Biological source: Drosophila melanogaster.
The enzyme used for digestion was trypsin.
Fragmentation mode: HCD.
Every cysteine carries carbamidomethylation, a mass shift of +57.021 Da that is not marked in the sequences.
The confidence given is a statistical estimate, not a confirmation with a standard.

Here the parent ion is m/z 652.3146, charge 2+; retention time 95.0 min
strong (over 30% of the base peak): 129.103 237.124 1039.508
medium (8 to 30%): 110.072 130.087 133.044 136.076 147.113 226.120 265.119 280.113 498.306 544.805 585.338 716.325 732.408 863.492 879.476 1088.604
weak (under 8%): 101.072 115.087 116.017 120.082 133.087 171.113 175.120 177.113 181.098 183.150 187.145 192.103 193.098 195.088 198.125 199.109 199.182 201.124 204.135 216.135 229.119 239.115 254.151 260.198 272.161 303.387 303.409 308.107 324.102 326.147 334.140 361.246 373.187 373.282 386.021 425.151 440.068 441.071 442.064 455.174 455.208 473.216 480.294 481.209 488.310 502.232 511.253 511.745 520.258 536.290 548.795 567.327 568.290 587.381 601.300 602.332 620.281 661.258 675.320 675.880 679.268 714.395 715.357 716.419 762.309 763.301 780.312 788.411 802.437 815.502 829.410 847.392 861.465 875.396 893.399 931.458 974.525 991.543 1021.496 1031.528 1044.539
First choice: TYCFFSHTIK, probability 0.99
Mods: only the fixed ones
Elemental formula: C61H86N14O16S
Bonds covered: 8 of 9
Neutral mass: 1302.615 Da
Order not shown by the fragments: T1-Y2
Identified fragments: immonium H = 110.072 | immonium F = 120.082 | y1-H2O = 129.103 | y1-NH3 = 130.087 | immonium C(cam) = 133.044 | immonium Y = 136.076 | y1 = 147.113 | a2 = 237.124 | int(HT) = 239.115 | y2 = 260.198 | b2 = 265.119 | int(CF-CO) = 280.113 | int(CF) = 308.107 | int(YC) = 324.102 | int(SHT) = 326.147 | y3 = 361.246 | b3 = 425.151 | int(CFF) = 455.174 | int(FSHT) = 473.216 | y4-H2O = 480.294 | y4 = 498.306 | y8-H2O++ = 511.253 | y8-NH3++ = 511.745 | y8++ = 520.258 | y5-H2O = 567.327 | y5 = 585.338 | y6-H2O = 714.395 | y6 = 732.408 | y7-H2O = 861.465 | y7 = 879.476 | y8-H2O = 1021.496 | y8 = 1039.508
Likely also present: SKPQFEVDIIK/2 at m/z 652.37, with b2 = 216.135 | y3 = 373.282 | y4 = 488.310 | y5 = 587.381 | y6 = 716.419 | y7 = 863.492 | b8 = 931.458 | b9 = 1044.539 | y9 = 1088.604